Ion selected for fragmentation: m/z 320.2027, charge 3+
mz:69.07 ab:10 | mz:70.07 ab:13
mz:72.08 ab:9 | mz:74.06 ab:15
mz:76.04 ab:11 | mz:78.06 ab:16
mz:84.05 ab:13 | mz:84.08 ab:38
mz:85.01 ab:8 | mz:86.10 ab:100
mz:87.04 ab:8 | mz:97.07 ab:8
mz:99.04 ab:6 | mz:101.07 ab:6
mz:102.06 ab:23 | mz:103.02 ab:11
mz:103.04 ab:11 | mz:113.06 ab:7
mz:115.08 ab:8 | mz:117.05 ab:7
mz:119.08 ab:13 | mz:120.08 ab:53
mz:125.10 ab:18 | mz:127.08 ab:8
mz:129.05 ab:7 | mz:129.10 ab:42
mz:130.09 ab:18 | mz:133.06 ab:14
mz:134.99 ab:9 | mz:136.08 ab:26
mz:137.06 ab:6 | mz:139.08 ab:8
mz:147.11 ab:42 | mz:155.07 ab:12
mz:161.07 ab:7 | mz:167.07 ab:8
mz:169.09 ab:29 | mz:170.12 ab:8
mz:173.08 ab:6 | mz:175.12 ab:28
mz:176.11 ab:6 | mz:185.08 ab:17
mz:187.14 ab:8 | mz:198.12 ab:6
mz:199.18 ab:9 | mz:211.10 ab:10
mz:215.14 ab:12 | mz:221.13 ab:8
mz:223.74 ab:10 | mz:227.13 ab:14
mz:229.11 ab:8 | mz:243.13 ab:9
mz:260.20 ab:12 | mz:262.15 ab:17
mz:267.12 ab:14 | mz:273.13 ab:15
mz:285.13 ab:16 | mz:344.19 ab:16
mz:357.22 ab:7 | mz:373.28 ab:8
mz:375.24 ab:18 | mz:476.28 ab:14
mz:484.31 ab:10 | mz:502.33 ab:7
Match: KSQIELIK, more likely than not; VTQKELLK, less likely
The fragments do not clearly separate these candidates.
Peak annotations for the leading candidate:
m/z 147.11: y1
m/z 74.06: y1 2+
m/z 260.20: y2
m/z 373.28: y3
m/z 187.14: y3 2+
m/z 502.33: y4
m/z 344.19: b3
m/z 129.10: y1-H2O
m/z 130.09: y1-NH3
m/z 484.31: y4-H2O
m/z 84.05: immonium E-H2O
m/z 84.08: immonium K-NH3
m/z 86.10: immonium L/I
m/z 101.07: immonium Q
m/z 102.06: immonium E

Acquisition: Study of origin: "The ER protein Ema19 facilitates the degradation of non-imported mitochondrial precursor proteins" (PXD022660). Species in the dataset: Chlamydomonas reinhardtii and Saccharomyces cerevisiae. Experimental condition: material: cell lysate; medium: full medium with 2% glucose; extract: GFP-Trap co-immunoprecipitation, on-bead tryptic digest. The proteins were cleaved with trypsin. The mass spectrometer used for acquisition was Q Exactive HF. Charge deconvolution was applied to those fragments whose charge was readable.